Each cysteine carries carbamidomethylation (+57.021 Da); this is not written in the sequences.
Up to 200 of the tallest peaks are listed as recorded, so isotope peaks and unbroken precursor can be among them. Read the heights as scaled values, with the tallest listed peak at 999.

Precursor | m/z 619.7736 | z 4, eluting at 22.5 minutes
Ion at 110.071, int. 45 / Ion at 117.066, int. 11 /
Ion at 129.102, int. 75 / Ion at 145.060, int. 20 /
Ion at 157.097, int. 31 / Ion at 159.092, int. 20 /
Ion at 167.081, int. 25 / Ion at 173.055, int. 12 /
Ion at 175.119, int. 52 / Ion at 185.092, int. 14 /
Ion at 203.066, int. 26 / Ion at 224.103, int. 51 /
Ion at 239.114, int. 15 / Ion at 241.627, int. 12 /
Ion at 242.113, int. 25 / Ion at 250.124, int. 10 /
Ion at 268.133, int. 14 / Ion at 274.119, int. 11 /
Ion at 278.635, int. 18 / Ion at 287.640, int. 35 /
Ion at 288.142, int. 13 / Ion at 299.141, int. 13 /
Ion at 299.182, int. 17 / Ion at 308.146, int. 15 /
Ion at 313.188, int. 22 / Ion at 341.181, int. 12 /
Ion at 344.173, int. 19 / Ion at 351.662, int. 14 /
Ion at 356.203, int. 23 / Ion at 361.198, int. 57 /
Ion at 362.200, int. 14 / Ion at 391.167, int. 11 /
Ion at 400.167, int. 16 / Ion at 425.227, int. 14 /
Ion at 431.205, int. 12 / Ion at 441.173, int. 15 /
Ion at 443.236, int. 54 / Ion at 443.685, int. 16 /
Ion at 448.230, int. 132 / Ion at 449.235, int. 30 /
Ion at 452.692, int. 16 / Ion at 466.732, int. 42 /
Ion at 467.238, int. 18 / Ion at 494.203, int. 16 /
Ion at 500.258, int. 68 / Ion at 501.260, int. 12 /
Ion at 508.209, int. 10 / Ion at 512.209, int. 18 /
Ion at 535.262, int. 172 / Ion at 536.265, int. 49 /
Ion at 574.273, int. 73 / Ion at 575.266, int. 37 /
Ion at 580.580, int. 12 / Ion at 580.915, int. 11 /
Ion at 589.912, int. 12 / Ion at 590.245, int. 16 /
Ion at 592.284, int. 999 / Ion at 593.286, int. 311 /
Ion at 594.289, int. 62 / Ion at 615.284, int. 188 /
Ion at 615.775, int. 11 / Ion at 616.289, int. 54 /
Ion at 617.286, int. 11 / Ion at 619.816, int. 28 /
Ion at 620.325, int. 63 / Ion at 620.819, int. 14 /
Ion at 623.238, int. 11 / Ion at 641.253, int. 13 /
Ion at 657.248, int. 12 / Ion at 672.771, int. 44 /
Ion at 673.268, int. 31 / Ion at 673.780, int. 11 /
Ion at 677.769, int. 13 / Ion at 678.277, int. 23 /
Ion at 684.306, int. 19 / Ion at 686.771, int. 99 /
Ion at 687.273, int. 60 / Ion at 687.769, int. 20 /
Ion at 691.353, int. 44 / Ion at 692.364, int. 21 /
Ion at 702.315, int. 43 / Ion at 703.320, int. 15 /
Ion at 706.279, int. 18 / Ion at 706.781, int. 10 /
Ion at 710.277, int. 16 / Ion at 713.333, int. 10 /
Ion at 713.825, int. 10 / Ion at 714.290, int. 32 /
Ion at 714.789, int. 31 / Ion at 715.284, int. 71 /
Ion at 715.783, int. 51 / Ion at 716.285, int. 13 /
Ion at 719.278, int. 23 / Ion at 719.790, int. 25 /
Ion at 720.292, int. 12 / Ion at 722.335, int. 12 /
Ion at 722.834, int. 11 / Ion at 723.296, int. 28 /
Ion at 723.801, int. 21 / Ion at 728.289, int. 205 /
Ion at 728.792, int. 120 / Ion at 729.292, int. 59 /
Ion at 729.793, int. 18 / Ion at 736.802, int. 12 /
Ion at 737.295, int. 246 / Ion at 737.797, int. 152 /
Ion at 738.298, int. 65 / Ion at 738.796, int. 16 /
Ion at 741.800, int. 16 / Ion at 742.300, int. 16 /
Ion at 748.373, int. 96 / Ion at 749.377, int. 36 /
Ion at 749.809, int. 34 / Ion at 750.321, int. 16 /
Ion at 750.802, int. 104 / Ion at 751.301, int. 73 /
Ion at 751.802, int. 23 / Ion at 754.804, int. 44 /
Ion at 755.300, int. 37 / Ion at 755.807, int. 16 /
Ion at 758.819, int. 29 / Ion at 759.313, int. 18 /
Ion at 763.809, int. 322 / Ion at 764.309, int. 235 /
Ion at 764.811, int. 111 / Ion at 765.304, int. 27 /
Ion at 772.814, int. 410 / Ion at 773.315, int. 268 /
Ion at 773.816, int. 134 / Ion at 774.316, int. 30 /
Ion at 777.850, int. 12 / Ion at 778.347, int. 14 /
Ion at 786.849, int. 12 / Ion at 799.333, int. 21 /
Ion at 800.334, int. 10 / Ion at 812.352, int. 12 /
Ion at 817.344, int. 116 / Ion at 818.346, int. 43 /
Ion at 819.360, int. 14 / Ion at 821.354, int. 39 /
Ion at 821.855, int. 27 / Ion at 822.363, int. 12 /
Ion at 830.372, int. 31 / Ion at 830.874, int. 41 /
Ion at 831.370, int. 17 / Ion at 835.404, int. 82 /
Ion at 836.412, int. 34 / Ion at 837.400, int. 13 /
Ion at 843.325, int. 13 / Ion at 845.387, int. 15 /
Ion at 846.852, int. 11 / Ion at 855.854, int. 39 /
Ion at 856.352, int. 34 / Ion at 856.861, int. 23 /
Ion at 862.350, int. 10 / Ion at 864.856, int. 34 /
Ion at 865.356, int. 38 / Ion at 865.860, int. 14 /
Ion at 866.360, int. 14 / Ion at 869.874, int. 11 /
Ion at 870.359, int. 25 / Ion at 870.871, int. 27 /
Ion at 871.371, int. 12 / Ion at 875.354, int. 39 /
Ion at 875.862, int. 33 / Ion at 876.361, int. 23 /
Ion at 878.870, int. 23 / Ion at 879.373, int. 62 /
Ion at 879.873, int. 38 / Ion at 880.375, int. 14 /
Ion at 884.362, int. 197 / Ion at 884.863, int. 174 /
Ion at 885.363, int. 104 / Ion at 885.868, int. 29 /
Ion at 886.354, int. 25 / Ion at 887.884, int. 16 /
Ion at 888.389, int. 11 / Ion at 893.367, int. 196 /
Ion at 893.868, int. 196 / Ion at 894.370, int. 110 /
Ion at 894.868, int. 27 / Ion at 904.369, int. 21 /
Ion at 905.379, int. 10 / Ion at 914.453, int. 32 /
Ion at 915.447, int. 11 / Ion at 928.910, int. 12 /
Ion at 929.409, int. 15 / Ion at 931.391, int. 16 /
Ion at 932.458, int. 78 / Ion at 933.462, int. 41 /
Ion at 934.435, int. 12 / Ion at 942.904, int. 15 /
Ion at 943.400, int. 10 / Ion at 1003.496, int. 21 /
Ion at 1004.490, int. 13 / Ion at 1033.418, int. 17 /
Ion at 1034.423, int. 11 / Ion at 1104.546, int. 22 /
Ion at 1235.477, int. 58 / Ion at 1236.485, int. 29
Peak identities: y1 = 175.119, y2 = 361.198, y3 = 448.230, y4 = 535.262, y4++ = 268.133, y5 = 592.284, y6 = 691.353, y7 = 748.373, y8 = 835.404, y9 = 932.458, y9++ = 466.732, y10 = 1003.496, y11 = 1104.546, y14++ = 722.335, y15++ = 786.849, y16++ = 830.372, y17++ = 887.884, y23+++ = 750.321, b3 = 299.182, b4 = 356.203, b5 = 443.236, b6 = 500.258, b7 = 615.284, b7++ = 308.146, b8 = 702.315, b8++ = 351.662, b9 = 817.344, b10 = 904.369, b10++ = 452.692, b11 = 1033.418, b13 = 1235.477, b14++ = 686.771, b15++ = 737.295, b16++ = 772.814, b18++ = 864.856, b19++ = 893.367, b20++ = 942.904, y2-NH3 = 344.173, y3-NH3 = 431.205, y5-H2O = 574.273, y5-H2O++ = 287.640, y9-H2O = 914.453, y14-H2O++ = 713.333, y14-NH3++ = 713.825, y15-H2O++ = 777.850, y15-NH3++ = 778.347, y17-NH3++ = 879.373, b5-H2O = 425.227, b6-H2O++ = 241.627, b7-H2O++ = 299.141, b8-H2O = 684.306, b9-H2O = 799.333, b9-H2O++ = 400.167, b10-H2O++ = 443.685, b11-H2O++ = 508.209, b14-H2O++ = 677.769, b15-H2O++ = 728.289, b16-H2O++ = 763.809, b18-H2O++ = 855.854, b19-H2O++ = 884.362, int. GS-CO = 117.066, int. GV-CO = 129.102, int. GS = 145.060, int. GV = 157.097, int. PS-H2O = 167.081, int. GD = 173.055, int. PS = 185.092, int. DS = 203.066, int. PSG-H2O = 224.103, int. HT = 239.114, int. PSG = 242.113, int. SW = 274.119, int. PSGV = 341.181, int. SDHT = 441.173, Imm-H = 110.071, Imm-W = 159.092, y5-H2O++ 13C = 288.142, y2 13C = 362.200, y3 13C = 449.235, y9++ 13C = 467.238, b6 13C = 501.260, y4 13C = 536.265, y5 13C = 593.286, y5 13C2 = 594.289, b7 13C = 616.289, b14++ 13C = 687.273, b14++ 13C2 = 687.769, b8 13C = 703.320, y14++ 13C = 722.834, b15-H2O++ 13C = 728.792, b15-H2O++ 13C2 = 729.292, b15-H2O++ 13C3 = 729.793, b15++ 13C = 737.797, b15++ 13C2 = 738.298, b15++ 13C3 = 738.796, y7 13C = 749.377, b16-H2O++ 13C = 764.309, b16-H2O++ 13C2 = 764.811, b16++ 13C = 773.315, b16++ 13C2 = 773.816, b16++ 13C3 = 774.316, b9-H2O 13C = 800.334, b9 13C = 818.346, y16++ 13C = 830.874, y16++ 13C2 = 831.370, y8 13C = 836.412, b18-H2O++ 13C = 856.352, b18-H2O++ 13C2 = 856.861, b18++ 13C = 865.356, b18++ 13C2 = 865.860, b18++ 13C3 = 866.360, y17-NH3++ 13C = 879.873, y17-NH3++ 13C2 = 880.375, b19-H2O++ 13C = 884.863, b19-H2O++ 13C2 = 885.363, b19-H2O++ 13C3 = 885.868, y17++ 13C = 888.389, b19++ 13C = 893.868, b19++ 13C2 = 894.370, b19++ 13C3 = 894.868, b10 13C = 905.379, y9 13C = 933.462, b20++ 13C = 943.400, b11 13C = 1034.423, b13 13C = 1236.485
Interpretation: RAAGSGDSDSESDHTAPSGVGSSWR (0.99)
Modified residues: none; Elemental formula: C98H150N34O42; Mass error: +0.2 ppm; Backbone bonds with an ion: 22 of 24; Measured neutral mass: 2475.065 Da; Order taken from the database: R1-A2, S12-D13

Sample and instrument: Sample details: run type: standard. Which fragmentation method? HCD. No biological sample was used; the peptides were synthesised.